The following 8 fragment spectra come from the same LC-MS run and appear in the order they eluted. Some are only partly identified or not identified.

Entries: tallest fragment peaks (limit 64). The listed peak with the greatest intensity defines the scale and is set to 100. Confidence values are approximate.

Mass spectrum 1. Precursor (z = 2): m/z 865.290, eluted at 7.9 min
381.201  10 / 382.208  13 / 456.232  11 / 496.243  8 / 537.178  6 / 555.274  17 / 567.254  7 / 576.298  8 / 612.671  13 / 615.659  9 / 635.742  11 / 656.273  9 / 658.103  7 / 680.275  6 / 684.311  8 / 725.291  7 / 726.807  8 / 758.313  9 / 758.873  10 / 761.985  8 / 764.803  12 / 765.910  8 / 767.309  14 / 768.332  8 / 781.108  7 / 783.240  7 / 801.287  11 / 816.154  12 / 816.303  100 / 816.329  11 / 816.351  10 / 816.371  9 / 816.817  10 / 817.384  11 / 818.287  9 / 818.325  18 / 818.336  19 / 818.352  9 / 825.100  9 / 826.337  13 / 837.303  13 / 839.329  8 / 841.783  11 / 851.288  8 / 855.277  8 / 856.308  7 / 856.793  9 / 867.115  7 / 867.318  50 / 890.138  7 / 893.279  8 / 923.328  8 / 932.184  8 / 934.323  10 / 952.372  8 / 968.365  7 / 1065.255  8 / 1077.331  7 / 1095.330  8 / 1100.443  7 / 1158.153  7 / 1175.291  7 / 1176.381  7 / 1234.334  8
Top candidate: RSHDS(+79.97)DDS(+79.97)DYASSK - 0.55; RSHDS(+79.97)DDSDY(+79.97)ASSK - 0.25
Neutral mass: 1728.565 Da
Peak labels (best match):
* 816.303 = prec-H3PO4(2+)
* 555.274 = y5
* 837.303 = y7
* 381.201 = b3
* 934.323 = y8-H2O
* 856.793 = prec-NH3(2+)
* 893.279 = b7
* 1234.334 = y10
* 1175.291 = b9
* 1077.331 = b9-H3PO4
* 783.240 = b13-H2O(2+)
* 680.275 = b6-H3PO4

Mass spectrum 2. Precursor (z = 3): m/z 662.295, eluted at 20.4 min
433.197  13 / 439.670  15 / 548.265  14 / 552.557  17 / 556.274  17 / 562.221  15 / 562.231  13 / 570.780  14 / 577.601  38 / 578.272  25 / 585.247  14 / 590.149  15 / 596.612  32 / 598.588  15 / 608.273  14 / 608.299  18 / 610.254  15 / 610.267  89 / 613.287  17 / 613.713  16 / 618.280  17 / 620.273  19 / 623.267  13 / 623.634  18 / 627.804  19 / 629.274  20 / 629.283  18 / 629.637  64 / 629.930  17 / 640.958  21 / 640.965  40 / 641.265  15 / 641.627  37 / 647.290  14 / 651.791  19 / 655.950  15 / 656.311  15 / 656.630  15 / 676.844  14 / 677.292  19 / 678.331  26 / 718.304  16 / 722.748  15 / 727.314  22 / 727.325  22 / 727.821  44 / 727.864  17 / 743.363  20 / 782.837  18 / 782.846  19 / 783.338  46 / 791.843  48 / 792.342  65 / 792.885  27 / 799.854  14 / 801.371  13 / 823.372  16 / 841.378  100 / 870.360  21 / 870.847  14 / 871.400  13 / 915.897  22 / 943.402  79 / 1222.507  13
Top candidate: VGM(+15.99)VETNS(+79.97)QDRPVDDVK - 0.95
Mods: oxidation on M3 and phosphorylation on S8
Neutral mass: 1983.863 Da
Peak labels:
* 841.378 = y14(2+)
* 610.267 = y15(3+)
* 943.402 = y16(2+)
* 792.342 = y13(2+) 13C
* 629.637 = prec-H3PO4(3+)
* 791.843 = y13(2+)
* 783.338 = y13-NH3(2+)
* 640.965 = prec-CH4SO(3+)
* 678.331 = y12-H3PO4(2+)
* 727.314 = y12(2+)
* 870.360 = b15(2+)
* 629.274 = y16(3+)
* 627.804 = y11-H3PO4(2+)
* 782.837 = y13-H2O(2+)
* 718.304 = y12-H2O(2+)
* 656.630 = prec-NH3(3+)
* 608.273 = b11-H3PO4(2+)
* 570.780 = y10-H3PO4(2+)

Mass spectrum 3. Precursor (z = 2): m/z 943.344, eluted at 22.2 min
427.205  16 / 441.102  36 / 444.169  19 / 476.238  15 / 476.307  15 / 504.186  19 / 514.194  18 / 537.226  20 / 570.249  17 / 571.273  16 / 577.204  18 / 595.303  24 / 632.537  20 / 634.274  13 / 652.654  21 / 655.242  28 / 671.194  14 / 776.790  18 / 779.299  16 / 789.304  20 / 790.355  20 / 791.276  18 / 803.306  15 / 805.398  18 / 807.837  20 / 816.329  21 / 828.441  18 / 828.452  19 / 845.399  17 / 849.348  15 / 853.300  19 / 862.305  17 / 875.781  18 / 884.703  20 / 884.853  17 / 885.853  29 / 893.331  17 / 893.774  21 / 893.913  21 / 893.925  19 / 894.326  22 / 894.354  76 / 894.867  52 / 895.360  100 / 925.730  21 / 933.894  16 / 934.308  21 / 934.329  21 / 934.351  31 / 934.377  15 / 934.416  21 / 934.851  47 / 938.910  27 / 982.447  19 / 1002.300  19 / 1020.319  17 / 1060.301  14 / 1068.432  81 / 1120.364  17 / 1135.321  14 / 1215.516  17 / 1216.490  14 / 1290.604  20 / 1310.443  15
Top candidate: S(+79.97)SADTEFSDEC(+57.02)TTAER - 0.45; SS(+79.97)ADTEFSDEC(+57.02)TTAER - 0.25; SSADT(+79.97)EFSDEC(+57.02)TTAER - 0.15
Neutral mass: 1884.673 Da
Peak labels (best match):
* 1068.432 = y9
* 894.354 = prec-H3PO4(2+)
* 441.102 = b4
* 934.329 = prec-H2O(2+)
* 816.329 = y14(2+)
* 1002.300 = b9-H2O
* 444.169 = b5-H3PO4
* 1020.319 = b9
* 849.348 = y7-NH3
* 671.194 = b6

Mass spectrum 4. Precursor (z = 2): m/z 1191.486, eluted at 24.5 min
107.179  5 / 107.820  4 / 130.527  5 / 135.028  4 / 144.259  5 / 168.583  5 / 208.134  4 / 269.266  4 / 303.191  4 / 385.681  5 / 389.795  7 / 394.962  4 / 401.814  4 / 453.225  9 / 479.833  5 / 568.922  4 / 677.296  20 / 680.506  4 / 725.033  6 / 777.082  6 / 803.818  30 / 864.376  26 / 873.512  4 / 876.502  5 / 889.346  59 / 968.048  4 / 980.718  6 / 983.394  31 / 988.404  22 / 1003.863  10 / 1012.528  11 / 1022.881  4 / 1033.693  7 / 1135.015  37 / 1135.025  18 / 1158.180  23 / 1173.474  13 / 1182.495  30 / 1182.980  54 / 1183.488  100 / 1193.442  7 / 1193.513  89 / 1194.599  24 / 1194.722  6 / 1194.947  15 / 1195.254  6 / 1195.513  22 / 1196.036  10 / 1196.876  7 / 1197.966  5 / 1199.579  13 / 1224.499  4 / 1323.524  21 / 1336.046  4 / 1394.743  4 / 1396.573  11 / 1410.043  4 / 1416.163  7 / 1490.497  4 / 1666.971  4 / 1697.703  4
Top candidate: DKEEEEEVAGGDC(+57.02)IGSTVY(+79.97)SK - 0.60; DKEEEEEVAGGDC(+57.02)IGSTVYS(+79.97)K - 0.20; DKEEEEEVAGGDC(+57.02)IGS(+79.97)TVYSK - 0.05; DKEEEEEVAGGDC(+57.02)IGST(+79.97)VYSK - 0.05
Neutral mass: 2380.957 Da
Peak labels (best match):
* 1183.488 = prec-NH3(2+) 13C
* 889.346 = b7
* 1182.980 = prec-NH3(2+)
* 1182.495 = prec-H2O(2+)
* 988.404 = b8
* 1323.524 = y12
* 677.296 = y5
* 1173.474 = b11

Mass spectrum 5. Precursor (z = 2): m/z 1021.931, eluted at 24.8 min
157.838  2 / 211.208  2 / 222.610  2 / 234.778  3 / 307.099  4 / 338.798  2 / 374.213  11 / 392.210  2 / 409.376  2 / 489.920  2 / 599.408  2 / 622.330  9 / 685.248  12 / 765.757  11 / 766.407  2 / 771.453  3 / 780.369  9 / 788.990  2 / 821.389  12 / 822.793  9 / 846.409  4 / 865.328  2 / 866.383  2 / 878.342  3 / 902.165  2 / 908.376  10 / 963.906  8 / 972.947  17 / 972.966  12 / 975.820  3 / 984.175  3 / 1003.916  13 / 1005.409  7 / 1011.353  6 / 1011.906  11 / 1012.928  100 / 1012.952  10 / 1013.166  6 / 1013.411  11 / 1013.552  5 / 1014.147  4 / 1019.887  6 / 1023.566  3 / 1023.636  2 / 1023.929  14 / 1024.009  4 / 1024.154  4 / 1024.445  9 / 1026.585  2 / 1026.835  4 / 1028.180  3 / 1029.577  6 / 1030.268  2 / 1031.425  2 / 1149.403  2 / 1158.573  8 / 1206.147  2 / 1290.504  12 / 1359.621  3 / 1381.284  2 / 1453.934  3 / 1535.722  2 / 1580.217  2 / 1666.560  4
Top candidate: ESSNS(+79.97)VSNHQLSGFDQAR - 0.65; ESSNSVS(+79.97)NHQLSGFDQAR - 0.20
Neutral mass: 2041.847 Da
Peak labels (best match):
* 1012.928 = prec-H2O(2+)
* 972.947 = prec-H3PO4(2+)
* 821.389 = y15-H3PO4(2+)
* 1013.411 = prec-NH3(2+)
* 374.213 = y3
* 780.369 = y7
* 1158.573 = y10
* 1359.621 = y12

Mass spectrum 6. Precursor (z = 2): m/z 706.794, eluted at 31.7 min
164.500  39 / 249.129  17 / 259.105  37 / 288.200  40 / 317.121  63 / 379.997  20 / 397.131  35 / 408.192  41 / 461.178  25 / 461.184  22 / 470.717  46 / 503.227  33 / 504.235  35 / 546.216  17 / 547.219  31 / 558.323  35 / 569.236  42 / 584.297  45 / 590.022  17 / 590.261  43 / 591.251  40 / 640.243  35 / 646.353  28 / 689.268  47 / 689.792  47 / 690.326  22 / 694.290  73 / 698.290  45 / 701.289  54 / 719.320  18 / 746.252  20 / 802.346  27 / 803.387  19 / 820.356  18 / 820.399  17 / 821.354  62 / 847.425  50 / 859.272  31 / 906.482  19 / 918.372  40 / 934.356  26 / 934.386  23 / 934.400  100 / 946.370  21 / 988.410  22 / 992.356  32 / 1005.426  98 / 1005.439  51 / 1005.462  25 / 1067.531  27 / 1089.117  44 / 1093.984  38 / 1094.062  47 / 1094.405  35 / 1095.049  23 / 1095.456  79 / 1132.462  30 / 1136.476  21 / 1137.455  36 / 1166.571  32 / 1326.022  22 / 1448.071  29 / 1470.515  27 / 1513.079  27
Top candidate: EFMANTESY(+79.97)LK - 0.99
Mods: phosphorylation on Y9
Neutral mass: 1411.573 Da
Peak labels:
* 1005.426 = y8
* 694.290 = b6
* 701.289 = y5-H2O
* 698.290 = prec-NH3(2+)
* 590.261 = y4
* 259.105 = b2-H2O
* 503.227 = y3
* 802.346 = y6-H2O
* 934.386 = y7
* 988.410 = y8-NH3
* 461.184 = b4-H2O
* 1136.476 = y9
* 820.356 = y6

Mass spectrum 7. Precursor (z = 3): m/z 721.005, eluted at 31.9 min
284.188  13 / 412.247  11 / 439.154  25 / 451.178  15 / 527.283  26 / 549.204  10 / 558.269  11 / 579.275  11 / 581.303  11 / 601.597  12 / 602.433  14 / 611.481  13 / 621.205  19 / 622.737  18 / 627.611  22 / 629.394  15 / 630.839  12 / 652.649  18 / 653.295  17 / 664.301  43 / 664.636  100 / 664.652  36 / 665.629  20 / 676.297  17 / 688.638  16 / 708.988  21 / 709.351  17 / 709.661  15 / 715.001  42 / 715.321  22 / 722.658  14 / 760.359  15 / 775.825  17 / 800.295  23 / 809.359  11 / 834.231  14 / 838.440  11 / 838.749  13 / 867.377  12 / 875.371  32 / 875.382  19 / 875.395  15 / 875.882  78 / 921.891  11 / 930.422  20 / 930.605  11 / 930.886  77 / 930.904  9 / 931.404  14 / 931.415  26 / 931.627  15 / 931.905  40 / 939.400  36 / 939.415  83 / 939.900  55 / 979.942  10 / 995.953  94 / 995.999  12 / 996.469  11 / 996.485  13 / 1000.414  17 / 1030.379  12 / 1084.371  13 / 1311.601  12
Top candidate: GLLQDDAHPTLVTY(+79.97)ADHSK - 0.99
Mods: phosphorylation on Y14
Neutral mass: 2159.993 Da
Peak labels:
* 664.636 = y17(3+) 13C
* 995.953 = y17(2+)
* 930.886 = y16-NH3(2+)
* 939.900 = y16(2+) 13C
* 664.301 = y17(3+)
* 715.001 = prec-H2O(3+)
* 939.400 = y16(2+)
* 527.283 = b5
* 800.295 = y6
* 715.321 = prec-NH3(3+)
* 930.422 = b9-NH3
* 875.382 = y15(2+)
* 1000.414 = y8
* 451.178 = y7(2+)
* 760.359 = y13(2+)
* 630.839 = b12(2+)
* 1311.601 = y11
* 809.359 = y14-NH3(2+)
* 412.247 = b4
* 581.303 = b11(2+)

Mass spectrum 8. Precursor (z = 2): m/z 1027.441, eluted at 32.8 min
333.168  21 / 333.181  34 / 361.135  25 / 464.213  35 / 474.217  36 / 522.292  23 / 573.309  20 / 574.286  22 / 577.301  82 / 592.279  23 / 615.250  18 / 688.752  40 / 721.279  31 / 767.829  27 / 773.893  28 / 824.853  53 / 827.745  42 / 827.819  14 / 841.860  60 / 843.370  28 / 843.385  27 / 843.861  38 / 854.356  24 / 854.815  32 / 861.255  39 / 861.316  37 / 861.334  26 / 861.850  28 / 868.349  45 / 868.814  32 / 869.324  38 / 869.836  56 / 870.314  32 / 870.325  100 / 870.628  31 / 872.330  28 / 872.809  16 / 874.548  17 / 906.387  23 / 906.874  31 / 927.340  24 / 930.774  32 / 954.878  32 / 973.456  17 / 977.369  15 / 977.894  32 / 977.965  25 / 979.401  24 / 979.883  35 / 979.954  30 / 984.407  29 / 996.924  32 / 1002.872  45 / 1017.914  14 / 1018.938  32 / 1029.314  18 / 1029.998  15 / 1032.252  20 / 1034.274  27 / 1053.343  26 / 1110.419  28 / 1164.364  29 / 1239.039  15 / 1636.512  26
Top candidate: LEYNYNS(+79.97)HNVYIMADK - 0.85
Mods: phosphorylation on S7
Neutral mass: 2052.867 Da
Peak labels:
* 577.301 = y5
* 824.853 = y13(2+)
* 464.213 = y4
* 333.181 = y3
* 1018.938 = prec-NH3(2+)
* 767.829 = y12(2+)
* 906.387 = y14(2+)

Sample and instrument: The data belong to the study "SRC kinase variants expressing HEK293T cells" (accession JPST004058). This one is from Homo sapiens. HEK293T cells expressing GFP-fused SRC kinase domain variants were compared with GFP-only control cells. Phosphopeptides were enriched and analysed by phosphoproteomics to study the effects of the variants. Experimental condition: strain: HEK293T; material: cell lysate; extract: TiO2 phosphopeptide enrichment. Peptides were generated by digestion with trypsin.